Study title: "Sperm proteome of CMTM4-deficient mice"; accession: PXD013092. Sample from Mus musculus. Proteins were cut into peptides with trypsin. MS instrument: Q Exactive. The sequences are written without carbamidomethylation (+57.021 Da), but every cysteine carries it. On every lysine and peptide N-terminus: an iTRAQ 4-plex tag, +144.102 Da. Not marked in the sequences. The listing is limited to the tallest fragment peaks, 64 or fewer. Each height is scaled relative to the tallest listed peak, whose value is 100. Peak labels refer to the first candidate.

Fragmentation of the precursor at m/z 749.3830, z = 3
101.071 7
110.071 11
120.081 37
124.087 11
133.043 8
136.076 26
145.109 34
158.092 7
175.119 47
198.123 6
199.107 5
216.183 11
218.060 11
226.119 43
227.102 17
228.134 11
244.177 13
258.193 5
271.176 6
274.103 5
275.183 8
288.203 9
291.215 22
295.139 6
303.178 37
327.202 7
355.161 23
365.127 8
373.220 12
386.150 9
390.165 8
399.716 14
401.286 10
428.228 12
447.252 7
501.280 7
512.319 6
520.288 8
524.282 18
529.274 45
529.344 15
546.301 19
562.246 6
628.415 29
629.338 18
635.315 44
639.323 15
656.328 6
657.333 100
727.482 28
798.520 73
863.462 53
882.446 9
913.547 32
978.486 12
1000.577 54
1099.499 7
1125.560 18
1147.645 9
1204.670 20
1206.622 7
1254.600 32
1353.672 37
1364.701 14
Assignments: 175.12 is y1 +R, 288.20 is y2 +L, 401.29 is y3 +I, 529.34 is y4 +Q, 628.42 is y5 +V, 727.48 is y6 +V, 798.52 is y7 +A, 913.55 is y8 +N[Deamidated], 1000.58 is y9 +S, 1147.65 is y10 +F, 1204.67 is y11 +G, 1364.70 is y12 +C, 303.18 is b2 +GT, 529.27 is b4 +PE, 657.33 is b5 +Q, 882.45 is b7 +PQ, 1099.50 is b9 +CG, 158.09 is y1-NH3, 271.18 is y2-NH3, 512.32 is y4-NH3, 639.32 is b5-H2O, 275.18 is a2, 501.28 is a4, 629.34 is a5, 198.12 is internal-QP-CO, 199.11 is internal-TP, 218.06 is internal-CG, 226.12 is internal-QP, 227.10 is internal-PE, 228.13 is internal-VQ, 274.10 is internal-SN[Deamidated]A, 327.20 is internal-VVQ, 355.16 is internal-PEQ, 365.13 is internal-CGF, 386.15 is internal-PQC, 101.07 is immonium Q, 120.08 is immonium F, 133.04 is immonium C(cam), 145.11 is tag ion
First choice: GTPEQPQCGFSN[Deamidated]AVVQILR
Match confidence: 99%
Chemical formula: C94[13C]3H156N27[15N]O31S | Calculated mass: 2245.1283 Da | Protein match: Glutaredoxin-related protein 5, mitochondrial (Glrx5, Q80Y14) | Location: 56-74 | Taxon: Mus musculus | Neutral mass: 2245.127 Da | Stretches of unproven order: G1-T2, P3-E4, P6-Q7